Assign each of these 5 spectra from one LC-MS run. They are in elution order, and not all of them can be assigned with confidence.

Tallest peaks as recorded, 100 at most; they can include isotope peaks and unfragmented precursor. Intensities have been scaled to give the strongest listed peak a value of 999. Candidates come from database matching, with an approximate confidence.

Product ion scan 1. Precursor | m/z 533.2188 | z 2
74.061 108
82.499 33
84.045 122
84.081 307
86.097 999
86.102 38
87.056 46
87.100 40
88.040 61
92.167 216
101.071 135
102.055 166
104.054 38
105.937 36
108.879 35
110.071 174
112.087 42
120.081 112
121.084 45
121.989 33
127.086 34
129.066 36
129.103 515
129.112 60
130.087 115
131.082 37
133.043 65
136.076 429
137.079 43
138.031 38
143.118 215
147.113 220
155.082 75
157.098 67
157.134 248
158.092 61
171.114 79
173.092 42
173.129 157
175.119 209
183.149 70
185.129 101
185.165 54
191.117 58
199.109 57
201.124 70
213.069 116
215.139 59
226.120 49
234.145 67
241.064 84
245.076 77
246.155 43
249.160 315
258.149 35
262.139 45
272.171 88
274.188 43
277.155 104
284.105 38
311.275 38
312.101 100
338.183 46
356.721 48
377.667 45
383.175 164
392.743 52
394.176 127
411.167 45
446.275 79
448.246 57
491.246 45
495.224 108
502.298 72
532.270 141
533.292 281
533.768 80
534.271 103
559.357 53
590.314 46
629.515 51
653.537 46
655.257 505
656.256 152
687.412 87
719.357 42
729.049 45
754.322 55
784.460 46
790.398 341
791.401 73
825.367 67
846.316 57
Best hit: C[+39.9949]PAVC[+57.0215]TC[+57.0215]SK [leaning]
Assigned peaks:
- y1 +K, 147.113
- y2 +S, 234.145
- y3 +C[+57.0215], 394.176
- y4 +T, 495.224
- y5 +C[+57.0215], 655.257
- y6 +V, 754.322
- y6++, 377.667
- y7 +A, 825.367
- b2 +C[+39.9949]P, 241.064
- b3 +A, 312.101
- b4 +V, 411.167
- y1-H2O, 129.103
- y1-NH3, 130.087
- a2, 213.069
- a3, 284.105
- a4, 383.175
- Imm-T, 74.061
- Imm-K-NH3, 84.081
- Imm-C(cam), 133.043
- y5 13C, 656.256

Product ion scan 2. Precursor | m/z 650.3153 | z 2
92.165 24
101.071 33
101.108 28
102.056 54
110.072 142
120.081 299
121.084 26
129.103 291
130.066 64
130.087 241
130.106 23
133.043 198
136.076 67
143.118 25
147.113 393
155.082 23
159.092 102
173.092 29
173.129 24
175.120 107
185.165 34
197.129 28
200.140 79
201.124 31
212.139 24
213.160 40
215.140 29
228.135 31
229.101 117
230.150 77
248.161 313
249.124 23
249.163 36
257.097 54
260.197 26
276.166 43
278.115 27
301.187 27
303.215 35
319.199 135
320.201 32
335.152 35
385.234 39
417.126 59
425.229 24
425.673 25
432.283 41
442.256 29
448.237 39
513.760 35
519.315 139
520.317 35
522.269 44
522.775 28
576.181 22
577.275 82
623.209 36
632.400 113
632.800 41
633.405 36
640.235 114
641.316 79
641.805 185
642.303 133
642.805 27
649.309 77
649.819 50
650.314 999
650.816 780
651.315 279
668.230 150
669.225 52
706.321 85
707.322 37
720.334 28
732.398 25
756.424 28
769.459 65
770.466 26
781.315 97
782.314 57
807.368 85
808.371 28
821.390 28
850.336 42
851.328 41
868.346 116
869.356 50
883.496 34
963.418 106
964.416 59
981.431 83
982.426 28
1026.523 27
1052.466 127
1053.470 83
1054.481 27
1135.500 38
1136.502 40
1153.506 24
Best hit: C[+39.9949]IC[+57.0215]NHLSLATK [leaning]
Assigned peaks:
- y1 +K, 147.113
- y2 +T, 248.161
- y3 +A, 319.199
- y4 +L, 432.283
- y5 +S, 519.315
- y6 +L, 632.400
- y7 +H, 769.459
- y7++, 385.234
- y8 +N, 883.496
- y8++, 442.256
- y9++ +C[+57.0215], 522.269
- b2 +C[+39.9949]I, 257.097
- b3 +C[+57.0215], 417.126
- b5 +NH, 668.230
- b6 +L, 781.315
- b7 +S, 868.346
- b8 +L, 981.431
- b9 +A, 1052.466
- b10 +T, 1153.506
- y1-H2O, 129.103
- y1-NH3, 130.087
- y2-H2O, 230.150
- y3-H2O, 301.187
- y9-NH3++, 513.760
- b7-H2O, 850.336
- b7-NH3, 851.328
- b7-H2O++, 425.673
- b8-H2O, 963.418
- b10-H2O, 1135.500
- a2, 229.101
- a5, 640.235
- parent-NH3++, 641.805
- parent++, 650.314
- internal-AT-H2O, 155.082
- internal-AT, 173.092
- internal-LS-CO, 173.129
- internal-LS, 201.124
- Imm-K, 101.108
- Imm-H, 110.072
- Imm-C(cam), 133.043
- y1-H2O 13C, 130.106
- y2 13C, 249.163
- y3 13C, 320.201
- y5 13C, 520.317
- y9++ 13C, 522.775
- y6 13C, 633.405
- parent-NH3++ 13C, 642.303
- parent-NH3++ 13C2, 642.805
- parent++ 13C, 650.816
- parent++ 13C2, 651.315
- y7 13C, 770.466
- b6 13C, 782.314
- b7 13C, 869.356
- b8-H2O 13C, 964.416
- b8 13C, 982.426
- b9 13C, 1053.470
- b9 13C2, 1054.481
- b10-H2O 13C, 1136.502

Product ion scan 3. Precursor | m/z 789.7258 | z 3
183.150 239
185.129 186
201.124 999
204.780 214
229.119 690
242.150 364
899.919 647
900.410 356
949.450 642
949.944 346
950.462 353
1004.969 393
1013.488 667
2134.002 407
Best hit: DLLQVSRPEFPWDN[+0.9840]IDMYK [tentative]
Assigned peaks:
- y14++, 899.919
- y15++ +V, 949.450
- y16++ +Q, 1013.488
- b2 +DL, 229.119
- y16-NH3++, 1004.969
- a2, 201.124
- internal-LQ, 242.150
- y15++ 13C, 949.944

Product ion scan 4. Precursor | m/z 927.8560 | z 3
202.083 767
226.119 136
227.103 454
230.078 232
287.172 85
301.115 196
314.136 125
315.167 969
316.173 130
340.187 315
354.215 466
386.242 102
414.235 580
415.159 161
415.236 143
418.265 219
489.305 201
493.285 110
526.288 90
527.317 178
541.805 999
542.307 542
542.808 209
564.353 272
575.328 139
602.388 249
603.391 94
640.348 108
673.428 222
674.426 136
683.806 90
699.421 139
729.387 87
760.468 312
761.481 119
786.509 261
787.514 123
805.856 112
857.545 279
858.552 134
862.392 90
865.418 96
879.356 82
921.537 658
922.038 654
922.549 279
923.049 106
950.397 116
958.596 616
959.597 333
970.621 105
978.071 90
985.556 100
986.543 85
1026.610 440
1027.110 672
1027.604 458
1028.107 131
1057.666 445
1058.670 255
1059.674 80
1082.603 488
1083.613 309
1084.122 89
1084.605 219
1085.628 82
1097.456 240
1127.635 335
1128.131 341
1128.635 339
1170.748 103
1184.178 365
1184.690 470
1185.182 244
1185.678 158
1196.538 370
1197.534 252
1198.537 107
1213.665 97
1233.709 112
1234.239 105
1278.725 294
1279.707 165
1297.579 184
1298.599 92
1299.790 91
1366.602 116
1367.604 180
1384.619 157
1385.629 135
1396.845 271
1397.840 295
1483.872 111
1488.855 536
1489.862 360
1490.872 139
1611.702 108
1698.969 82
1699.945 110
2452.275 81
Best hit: SNLVISDPIPGAKPLPVPPELAPFVGR picked at isotope +1 [tentative]
Assigned peaks:
- y5, 575.328
- y9, 985.556
- y9++, 493.285
- y10 +P, 1082.603
- y10++, 541.805
- y12 +PV, 1278.725
- y14 +PL, 1488.855
- y18++, 921.537
- y19++ +I, 978.071
- y20++ +P, 1026.610
- y22++ +SD, 1127.635
- y23++ +I, 1184.178
- y24++ +V, 1233.709
- b2 +SN, 202.083
- b3 +L, 315.167
- b4 +V, 414.235
- b5 +I, 527.317
- b7 +SD, 729.387
- b17, 1698.969
- a3, 287.172
- a4, 386.242
- internal-PGA, 226.119
- internal-PEL, 340.187
- internal-PGAK, 354.215
- internal-APFV, 415.236
- internal-PIPGAK, 564.353
- b3 13C, 316.173
- y10++ 13C, 542.307
- y10++ 13C2, 542.808
- y18++ 13C, 922.038
- y20++ 13C, 1027.110
- y20++ 13C2, 1027.604
- y20++ 13C3, 1028.107
- y10 13C, 1083.613
- y22++ 13C, 1128.131
- y22++ 13C2, 1128.635
- y23++ 13C, 1184.690
- y23++ 13C2, 1185.182
- y23++ 13C3, 1185.678
- y14 13C, 1489.862
- y14 13C2, 1490.872

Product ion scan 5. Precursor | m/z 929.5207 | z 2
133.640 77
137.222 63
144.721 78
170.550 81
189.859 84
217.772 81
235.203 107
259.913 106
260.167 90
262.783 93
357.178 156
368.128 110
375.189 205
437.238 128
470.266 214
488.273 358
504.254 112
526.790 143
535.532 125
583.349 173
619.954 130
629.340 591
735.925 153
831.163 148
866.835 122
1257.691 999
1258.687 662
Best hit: no reliable match

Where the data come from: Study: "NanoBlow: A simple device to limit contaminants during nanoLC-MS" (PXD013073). The biological source of the sample is Mus musculus. The study tests a simple gas-curtain device (NanoBlow) that keeps contaminant ions out of the mass spectrometer inlet during nanoLC-MS. A mouse brain tryptic digest was injected repeatedly at two peptide loads to follow contaminant build-up and peptide identifications over many injections. The sample: material: brain tryptic digest; dose: 100 ng peptide injected. The protease used was trypsin. Mass spectrometer: Q Exactive. Fragmentation method: HCD.